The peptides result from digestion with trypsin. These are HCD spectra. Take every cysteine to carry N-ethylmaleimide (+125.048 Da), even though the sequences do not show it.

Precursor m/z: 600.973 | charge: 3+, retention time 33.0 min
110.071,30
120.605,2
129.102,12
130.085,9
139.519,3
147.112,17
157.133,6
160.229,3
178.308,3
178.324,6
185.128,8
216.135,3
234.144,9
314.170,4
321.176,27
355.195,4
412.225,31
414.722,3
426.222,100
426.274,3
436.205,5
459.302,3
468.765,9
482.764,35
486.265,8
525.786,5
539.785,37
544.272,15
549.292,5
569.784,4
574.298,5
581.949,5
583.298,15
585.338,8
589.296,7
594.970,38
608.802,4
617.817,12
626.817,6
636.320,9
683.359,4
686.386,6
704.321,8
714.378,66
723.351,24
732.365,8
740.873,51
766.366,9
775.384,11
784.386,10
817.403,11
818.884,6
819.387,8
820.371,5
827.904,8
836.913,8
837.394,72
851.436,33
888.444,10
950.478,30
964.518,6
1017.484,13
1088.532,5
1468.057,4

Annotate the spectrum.
110.071 immonium H, 129.102 y1-H2O, 130.085 y1-NH3, 147.112 y1, 216.135 y2-H2O, 234.144 y2, 321.176 y3, 426.222 b7^2+, 436.205 y4, 482.764 b8^2+, 486.265 b4, 539.785 b9^2+, 544.272 y10^2+, 549.292 y5, 574.298 b10-H2O^2+, 583.298 b10^2+, 585.338 b5, 594.970 p-H2O^3+, 617.817 b11-H2O^2+, 626.817 b11^2+, 636.320 y6, 683.359 b12^2+, 686.386 a6, 714.378 b6, 723.351 y7, 732.365 b13-NH3^2+, 740.873 b13^2+, 766.366 y14^2+, 775.384 b14-H2O^2+, 784.386 b14^2+, 819.387 y8-H2O, 820.371 y8-NH3, 827.904 b15^2+, 837.394 y8, 851.436 b7, 950.478 y9, 964.518 b8

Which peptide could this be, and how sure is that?
LRSEVEHLNSSLDSSK, 99%

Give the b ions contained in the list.
b4, b5, b6, b7, b8, b9, b10, b11, b12, b13, b14 and b15.

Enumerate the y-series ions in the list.
y1, y2, y3, y4, y5, y6, y7, y8, y9, y10 and y14.